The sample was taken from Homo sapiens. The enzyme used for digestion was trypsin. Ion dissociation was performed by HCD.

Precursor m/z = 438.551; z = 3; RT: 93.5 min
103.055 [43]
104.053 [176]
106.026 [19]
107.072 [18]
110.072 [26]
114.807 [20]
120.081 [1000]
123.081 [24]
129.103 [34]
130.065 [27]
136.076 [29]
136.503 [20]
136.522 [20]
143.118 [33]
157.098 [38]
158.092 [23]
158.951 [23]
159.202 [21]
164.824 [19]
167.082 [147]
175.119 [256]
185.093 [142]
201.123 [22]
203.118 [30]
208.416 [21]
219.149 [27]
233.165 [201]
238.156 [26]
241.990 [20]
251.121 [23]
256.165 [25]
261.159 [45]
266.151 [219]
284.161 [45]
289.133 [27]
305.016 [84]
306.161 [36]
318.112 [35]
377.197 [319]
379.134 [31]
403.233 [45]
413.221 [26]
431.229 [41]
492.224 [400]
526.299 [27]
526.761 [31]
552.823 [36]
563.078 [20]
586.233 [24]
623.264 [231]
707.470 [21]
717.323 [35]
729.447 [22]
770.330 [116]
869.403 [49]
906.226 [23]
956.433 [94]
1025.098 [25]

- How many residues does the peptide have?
  Residue count: 11.

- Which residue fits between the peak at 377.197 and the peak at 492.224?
  The spacing comes out at 115.027. That corresponds to aspartate (D), residue mass 115.027.

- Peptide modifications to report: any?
  Negative.

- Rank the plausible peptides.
  FLPSVFMDAMR
P(correct): 99%

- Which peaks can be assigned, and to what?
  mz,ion
104.053,imm M
120.081,imm F
157.098,internal-PS-CO
158.092,y1-NH3
167.082,internal-PS-H2O
175.119,y1
185.093,internal-PS
233.165,a2
261.159,b2
266.151,internal-PSV-H2O
284.161,internal-PSV
289.133,y2-NH3
306.161,y2
318.112,internal-MDA
377.197,y3
431.229,internal-PSVF
492.224,y4
526.299,b5-H2O
623.264,y5
770.330,y6
869.403,y7
956.433,y8

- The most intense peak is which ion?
  The signal at m/z 120.081 is annotated imm F: the immonium ion of phenylalanine.

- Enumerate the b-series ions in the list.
  b2.